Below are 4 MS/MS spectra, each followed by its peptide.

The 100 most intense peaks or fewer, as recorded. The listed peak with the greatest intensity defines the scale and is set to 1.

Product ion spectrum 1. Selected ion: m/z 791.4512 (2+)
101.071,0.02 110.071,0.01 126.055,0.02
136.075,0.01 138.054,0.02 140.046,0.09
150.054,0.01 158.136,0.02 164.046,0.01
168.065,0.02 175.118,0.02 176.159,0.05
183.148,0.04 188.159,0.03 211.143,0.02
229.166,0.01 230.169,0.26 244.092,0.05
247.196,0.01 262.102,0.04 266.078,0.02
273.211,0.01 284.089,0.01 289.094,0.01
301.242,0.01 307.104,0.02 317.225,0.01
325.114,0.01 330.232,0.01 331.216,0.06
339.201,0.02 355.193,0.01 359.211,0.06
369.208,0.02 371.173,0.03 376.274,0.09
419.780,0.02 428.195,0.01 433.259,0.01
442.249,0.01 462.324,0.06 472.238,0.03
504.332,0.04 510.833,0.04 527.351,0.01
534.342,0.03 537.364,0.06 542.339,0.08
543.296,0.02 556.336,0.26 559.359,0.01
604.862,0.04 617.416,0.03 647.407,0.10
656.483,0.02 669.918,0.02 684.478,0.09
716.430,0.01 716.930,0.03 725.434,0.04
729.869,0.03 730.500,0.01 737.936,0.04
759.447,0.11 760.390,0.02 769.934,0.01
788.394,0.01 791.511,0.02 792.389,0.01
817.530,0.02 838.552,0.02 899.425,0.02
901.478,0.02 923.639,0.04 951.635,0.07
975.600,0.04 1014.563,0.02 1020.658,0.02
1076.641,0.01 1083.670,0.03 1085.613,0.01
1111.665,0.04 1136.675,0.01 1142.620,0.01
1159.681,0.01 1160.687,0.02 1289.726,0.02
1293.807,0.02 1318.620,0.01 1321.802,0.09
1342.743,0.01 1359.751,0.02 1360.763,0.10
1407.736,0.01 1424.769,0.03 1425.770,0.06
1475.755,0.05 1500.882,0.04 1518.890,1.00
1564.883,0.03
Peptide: [TMT6plex]-EM[Oxidation]TGTSLLQK[TMT6plex]
Confidence in the match: 0.90
Chemical formula: C62[13C]8H122N14[15N]2O22S
Error: +1.8 ppm
Backbone bonds with an ion: 8 of 9
Organism: Nematostella vectensis
Precursor neutral mass: 1580.888 Da
Fragment matches: 376.27 = y1, 504.33 = y2, 617.42 = y3, 730.50 = y4, 817.53 = y5, 975.60 = y7, 1076.64 = y8, 359.21 = b1, 1159.68 = y9-64, 442.25 = b2-64, 543.30 = b3-64, 788.39 = b6-64, 901.48 = b7-64, 1014.56 = b8-64, 1142.62 = b9-64, 331.22 = a1, 759.45 = precursor-64^2, 101.07 = imm Q, 230.17 = tag ion

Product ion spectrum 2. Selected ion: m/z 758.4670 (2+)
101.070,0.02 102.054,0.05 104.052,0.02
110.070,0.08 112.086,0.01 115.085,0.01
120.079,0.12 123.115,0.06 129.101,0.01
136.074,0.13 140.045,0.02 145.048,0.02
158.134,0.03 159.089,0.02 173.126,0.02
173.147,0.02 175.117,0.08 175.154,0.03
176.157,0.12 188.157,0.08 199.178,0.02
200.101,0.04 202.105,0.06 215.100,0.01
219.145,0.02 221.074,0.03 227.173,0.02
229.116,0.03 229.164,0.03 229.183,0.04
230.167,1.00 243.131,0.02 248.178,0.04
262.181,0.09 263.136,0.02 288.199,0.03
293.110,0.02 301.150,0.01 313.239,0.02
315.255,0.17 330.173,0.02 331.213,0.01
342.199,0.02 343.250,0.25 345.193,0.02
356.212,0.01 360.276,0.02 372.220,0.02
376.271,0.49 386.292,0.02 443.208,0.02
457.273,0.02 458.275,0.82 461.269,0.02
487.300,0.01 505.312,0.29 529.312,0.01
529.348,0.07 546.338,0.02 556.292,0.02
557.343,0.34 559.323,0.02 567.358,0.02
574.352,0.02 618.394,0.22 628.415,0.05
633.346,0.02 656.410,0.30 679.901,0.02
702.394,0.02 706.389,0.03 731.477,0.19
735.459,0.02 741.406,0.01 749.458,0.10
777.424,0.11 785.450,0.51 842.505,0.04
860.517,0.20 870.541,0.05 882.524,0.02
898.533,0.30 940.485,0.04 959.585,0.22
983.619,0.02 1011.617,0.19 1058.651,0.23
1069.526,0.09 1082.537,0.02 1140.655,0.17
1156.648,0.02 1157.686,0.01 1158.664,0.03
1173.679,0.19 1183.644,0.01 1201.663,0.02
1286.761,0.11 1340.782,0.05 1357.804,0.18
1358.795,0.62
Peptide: [TMT6plex]-LDVVELLEK[TMT6plex]
Confidence in the match: 0.99
Chemical formula: C64[13C]8H124N12[15N]2O20
Error: -8.6 ppm
Backbone bonds with an ion: 8 of 8
Organism: Nematostella vectensis
Precursor neutral mass: 1514.919 Da
Fragment matches: 376.27 = y1, 505.31 = y2, 618.39 = y3, 731.48 = y4, 860.52 = y5, 959.59 = y6, 1058.65 = y7, 1173.68 = y8, 343.25 = b1, 458.28 = b2, 557.34 = b3, 656.41 = b4, 785.45 = b5, 898.53 = b6, 1011.62 = b7, 1140.66 = b8, 487.30 = y2-18, 842.51 = y5-18, 1156.65 = y8-17, 315.26 = a1, 529.35 = a3, 628.42 = a4, 870.54 = a6, 983.62 = a7, 749.46 = precursor-18^2, 199.18 = internal LL-28, 215.10 = internal DV, 227.17 = internal LL, 229.12 = internal VE, 243.13 = internal EL, 342.20 = internal VEL, 356.21 = internal ELL, 443.21 = internal DVVE, 102.05 = imm E, 230.17 = tag ion

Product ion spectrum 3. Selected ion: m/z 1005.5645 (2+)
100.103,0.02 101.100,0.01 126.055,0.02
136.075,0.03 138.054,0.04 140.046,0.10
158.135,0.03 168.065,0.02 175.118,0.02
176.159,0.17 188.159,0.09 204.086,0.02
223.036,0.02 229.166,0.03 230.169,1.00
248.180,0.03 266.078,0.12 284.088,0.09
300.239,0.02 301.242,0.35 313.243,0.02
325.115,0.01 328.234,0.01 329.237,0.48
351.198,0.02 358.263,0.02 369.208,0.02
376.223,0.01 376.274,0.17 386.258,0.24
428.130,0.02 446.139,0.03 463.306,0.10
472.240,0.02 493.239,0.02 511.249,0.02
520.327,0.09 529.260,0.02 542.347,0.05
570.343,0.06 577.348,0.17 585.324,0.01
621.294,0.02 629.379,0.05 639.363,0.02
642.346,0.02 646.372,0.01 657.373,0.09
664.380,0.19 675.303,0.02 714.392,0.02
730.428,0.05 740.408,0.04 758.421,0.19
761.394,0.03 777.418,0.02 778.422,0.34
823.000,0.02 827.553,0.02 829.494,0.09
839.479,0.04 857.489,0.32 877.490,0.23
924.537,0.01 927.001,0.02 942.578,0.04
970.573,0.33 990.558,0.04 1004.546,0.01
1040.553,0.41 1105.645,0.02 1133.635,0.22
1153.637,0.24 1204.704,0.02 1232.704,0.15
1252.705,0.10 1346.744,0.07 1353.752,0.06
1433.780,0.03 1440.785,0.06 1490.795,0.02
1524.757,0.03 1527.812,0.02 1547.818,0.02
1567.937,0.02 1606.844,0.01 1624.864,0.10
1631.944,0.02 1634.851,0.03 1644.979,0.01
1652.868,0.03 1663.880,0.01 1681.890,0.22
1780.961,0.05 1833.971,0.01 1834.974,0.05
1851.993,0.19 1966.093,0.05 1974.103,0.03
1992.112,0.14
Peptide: [TMT6plex]-VGPSSTVIYVNSGGSK[TMT6plex]
Confidence in the match: 0.99
Chemical formula: C83[13C]8H150N20[15N]2O28
Error: -2.7 ppm
Backbone bonds with an ion: 15 of 15
Organism: Nematostella vectensis
Precursor neutral mass: 2009.114 Da
Fragment matches: 376.27 = y1, 463.31 = y2, 520.33 = y3, 577.35 = y4, 664.38 = y5, 778.42 = y6, 877.49 = y7, 1040.55 = y8, 1153.64 = y9, 1252.71 = y10, 1353.75 = y11, 1440.79 = y12, 1527.81 = y13, 1624.86 = y14, 1681.89 = y15, 329.24 = b1, 386.26 = b2, 570.34 = b4, 657.37 = b5, 758.42 = b6, 857.49 = b7, 970.57 = b8, 1133.64 = b9, 1232.70 = b10, 1346.74 = b11, 1433.78 = b12, 1490.80 = b13, 1547.82 = b14, 1634.85 = b15, 646.37 = y5-18, 761.39 = y6-17, 1606.84 = y14-18, 1663.88 = y15-18, 639.36 = b5-18, 740.41 = b6-18, 839.48 = b7-18, 301.24 = a1, 358.26 = a2, 542.35 = a4, 629.38 = a5, 730.43 = a6, 829.49 = a7, 942.58 = a8, 1105.65 = a9, 1204.70 = a10, 376.22 = internal VIY, 472.24 = internal PSSTV, 585.32 = internal PSSTVI, 136.08 = imm Y, 230.17 = tag ion

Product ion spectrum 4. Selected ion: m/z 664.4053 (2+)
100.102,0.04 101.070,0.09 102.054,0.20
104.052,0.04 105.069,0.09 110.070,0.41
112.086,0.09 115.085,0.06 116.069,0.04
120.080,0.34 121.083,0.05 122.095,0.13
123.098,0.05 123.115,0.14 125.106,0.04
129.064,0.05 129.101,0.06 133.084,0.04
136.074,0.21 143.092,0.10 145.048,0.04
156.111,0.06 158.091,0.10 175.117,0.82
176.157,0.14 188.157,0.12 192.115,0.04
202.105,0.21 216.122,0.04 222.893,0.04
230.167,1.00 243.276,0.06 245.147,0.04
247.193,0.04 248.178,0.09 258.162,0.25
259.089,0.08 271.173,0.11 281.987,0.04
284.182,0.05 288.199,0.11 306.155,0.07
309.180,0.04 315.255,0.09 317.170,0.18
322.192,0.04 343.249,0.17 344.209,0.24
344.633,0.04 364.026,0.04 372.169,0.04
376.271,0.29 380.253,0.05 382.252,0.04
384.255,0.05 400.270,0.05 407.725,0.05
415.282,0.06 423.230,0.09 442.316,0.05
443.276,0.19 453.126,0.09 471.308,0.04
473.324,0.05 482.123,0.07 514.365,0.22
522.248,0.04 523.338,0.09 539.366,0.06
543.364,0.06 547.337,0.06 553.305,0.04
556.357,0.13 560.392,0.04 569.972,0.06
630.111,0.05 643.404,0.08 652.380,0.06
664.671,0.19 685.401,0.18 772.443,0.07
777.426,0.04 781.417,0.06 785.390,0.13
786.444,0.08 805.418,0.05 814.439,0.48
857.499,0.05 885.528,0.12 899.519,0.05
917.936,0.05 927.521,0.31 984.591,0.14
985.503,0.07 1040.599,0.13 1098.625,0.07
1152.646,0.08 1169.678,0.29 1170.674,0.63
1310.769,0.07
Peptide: [TMT6plex]-NVIEEILLR
Confidence in the match: 0.99
Chemical formula: C57[13C]4H107N14[15N]O17
Error: -8.5 ppm
Backbone bonds with an ion: 8 of 8
Organism: Nematostella vectensis
Precursor neutral mass: 1326.796 Da
Fragment matches: 175.12 = y1, 288.20 = y2, 514.37 = y4, 643.40 = y5, 772.44 = y6, 885.53 = y7, 984.59 = y8, 344.21 = b1, 443.28 = b2, 556.36 = b3, 685.40 = b4, 814.44 = b5, 927.52 = b6, 1040.60 = b7, 158.09 = y1-17, 271.17 = y2-17, 384.26 = y3-17, 415.28 = a2, 786.44 = a5, 372.17 = internal IEE, 102.05 = imm E, 112.09 = imm R-17, 230.17 = tag ion

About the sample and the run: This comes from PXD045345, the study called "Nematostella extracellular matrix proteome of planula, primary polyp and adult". Sample species: Nematostella vectensis. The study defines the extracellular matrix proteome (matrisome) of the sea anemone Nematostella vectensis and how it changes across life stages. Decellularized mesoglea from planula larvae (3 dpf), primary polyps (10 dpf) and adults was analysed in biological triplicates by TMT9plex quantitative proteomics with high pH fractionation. The sample was digested using trypsin. The instrument in this experiment was Q Exactive.